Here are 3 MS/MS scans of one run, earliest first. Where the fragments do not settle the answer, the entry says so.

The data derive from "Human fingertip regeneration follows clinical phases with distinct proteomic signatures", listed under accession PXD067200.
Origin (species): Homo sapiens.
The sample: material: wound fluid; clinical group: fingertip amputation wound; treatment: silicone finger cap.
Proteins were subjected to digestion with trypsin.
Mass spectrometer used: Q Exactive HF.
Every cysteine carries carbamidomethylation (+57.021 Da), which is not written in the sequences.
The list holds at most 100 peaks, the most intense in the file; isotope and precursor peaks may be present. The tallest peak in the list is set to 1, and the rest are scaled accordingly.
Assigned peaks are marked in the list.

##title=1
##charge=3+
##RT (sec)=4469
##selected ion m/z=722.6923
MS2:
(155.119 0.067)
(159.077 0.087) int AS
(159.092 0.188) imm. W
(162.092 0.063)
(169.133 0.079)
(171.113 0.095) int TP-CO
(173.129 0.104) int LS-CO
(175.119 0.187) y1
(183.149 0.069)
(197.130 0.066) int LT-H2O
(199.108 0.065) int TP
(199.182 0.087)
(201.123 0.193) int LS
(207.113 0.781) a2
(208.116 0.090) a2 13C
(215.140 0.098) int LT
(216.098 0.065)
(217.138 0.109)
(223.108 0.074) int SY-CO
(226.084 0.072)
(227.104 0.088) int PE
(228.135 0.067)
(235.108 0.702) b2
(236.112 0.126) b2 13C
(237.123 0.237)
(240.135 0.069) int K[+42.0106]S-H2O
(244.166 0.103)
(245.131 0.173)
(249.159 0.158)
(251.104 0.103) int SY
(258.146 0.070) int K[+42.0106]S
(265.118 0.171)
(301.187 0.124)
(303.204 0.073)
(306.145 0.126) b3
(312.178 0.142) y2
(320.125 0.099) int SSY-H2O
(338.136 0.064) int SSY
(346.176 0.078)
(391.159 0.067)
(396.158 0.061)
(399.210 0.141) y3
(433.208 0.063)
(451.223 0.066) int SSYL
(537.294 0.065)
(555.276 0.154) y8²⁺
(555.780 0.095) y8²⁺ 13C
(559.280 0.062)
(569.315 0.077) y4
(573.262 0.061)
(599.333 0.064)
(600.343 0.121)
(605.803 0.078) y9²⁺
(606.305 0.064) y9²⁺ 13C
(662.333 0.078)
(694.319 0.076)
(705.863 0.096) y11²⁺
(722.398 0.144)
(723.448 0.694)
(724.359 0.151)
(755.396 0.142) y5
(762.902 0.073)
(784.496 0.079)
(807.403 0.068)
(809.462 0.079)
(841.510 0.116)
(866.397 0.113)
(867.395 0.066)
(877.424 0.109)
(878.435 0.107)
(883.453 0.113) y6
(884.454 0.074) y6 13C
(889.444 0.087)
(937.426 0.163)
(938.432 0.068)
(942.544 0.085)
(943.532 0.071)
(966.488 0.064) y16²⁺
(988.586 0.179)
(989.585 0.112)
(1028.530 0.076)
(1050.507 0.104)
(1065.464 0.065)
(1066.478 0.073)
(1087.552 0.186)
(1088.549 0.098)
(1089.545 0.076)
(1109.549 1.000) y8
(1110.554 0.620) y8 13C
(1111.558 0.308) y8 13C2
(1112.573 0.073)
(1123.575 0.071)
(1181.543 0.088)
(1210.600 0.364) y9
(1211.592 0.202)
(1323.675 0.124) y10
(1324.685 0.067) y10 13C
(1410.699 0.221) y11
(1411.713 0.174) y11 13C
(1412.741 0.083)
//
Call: YAASSYLSLTPEQWK[+42.0106]SHR
Confidence: 0.90
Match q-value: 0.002

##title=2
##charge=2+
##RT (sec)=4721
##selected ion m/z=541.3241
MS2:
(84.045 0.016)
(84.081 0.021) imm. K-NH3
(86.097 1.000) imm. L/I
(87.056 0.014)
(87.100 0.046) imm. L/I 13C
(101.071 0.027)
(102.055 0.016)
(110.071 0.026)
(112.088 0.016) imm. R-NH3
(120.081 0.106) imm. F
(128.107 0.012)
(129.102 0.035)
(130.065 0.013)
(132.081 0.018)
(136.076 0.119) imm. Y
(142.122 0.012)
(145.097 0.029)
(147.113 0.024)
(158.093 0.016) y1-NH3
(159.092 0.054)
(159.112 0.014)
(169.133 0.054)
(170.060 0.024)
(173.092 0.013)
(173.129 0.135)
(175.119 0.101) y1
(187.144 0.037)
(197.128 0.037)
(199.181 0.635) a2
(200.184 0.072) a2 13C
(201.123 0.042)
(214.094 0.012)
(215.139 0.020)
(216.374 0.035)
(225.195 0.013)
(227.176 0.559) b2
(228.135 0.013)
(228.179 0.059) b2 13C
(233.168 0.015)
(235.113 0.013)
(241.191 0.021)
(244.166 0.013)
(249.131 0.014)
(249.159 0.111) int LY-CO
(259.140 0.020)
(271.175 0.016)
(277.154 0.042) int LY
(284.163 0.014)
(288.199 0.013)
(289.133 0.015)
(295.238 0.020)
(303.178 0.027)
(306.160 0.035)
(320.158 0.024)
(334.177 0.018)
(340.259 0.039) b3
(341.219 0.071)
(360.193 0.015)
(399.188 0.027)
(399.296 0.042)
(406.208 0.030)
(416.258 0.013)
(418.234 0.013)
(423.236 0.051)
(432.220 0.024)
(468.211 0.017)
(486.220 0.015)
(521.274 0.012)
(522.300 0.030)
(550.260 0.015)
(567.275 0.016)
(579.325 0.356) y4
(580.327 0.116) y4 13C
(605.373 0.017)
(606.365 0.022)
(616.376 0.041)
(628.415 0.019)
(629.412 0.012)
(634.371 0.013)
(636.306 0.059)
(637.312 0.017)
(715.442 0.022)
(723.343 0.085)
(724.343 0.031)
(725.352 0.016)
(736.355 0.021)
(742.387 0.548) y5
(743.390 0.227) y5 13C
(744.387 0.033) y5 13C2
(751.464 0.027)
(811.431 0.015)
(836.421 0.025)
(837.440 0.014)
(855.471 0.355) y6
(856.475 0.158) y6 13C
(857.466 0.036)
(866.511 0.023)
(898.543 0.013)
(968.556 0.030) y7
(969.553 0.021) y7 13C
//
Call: LILYKFD[+14.0157]R
Confidence: 0.60
Close rivals: LILYK[+14.0157]FDR 0.30
Positional isomers that this scan does not fully resolve.

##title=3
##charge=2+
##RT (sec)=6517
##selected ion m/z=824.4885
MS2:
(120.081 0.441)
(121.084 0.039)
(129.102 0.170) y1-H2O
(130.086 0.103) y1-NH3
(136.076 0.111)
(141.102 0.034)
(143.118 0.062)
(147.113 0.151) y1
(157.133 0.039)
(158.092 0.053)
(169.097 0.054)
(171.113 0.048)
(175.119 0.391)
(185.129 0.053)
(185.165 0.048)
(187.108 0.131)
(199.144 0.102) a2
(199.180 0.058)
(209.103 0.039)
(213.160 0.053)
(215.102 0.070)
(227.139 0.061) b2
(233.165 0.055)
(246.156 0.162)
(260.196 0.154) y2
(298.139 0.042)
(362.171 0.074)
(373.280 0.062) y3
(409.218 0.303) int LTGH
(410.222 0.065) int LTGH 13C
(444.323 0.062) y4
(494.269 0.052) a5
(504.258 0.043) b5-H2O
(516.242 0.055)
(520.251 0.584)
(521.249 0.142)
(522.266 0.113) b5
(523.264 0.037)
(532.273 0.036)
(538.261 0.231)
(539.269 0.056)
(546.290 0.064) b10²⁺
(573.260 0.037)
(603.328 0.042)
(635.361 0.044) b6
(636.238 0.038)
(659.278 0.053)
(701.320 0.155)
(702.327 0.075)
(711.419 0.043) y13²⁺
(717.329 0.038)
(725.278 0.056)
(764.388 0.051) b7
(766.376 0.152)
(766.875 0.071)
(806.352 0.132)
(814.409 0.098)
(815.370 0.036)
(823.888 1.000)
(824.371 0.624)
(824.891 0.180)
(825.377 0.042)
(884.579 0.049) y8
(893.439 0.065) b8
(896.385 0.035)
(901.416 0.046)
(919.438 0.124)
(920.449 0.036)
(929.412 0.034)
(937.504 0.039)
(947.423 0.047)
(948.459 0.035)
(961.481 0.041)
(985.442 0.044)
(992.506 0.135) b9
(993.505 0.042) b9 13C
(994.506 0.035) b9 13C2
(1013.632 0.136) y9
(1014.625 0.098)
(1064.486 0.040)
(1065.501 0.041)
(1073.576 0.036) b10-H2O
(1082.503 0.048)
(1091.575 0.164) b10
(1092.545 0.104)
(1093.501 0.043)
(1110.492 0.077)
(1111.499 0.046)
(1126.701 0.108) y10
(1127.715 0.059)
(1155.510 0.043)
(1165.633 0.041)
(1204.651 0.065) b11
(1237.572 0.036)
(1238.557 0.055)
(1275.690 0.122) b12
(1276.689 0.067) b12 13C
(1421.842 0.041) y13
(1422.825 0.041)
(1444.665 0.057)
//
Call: [+42.0106]-ALTGHLEEVVLALLK
Confidence: 0.65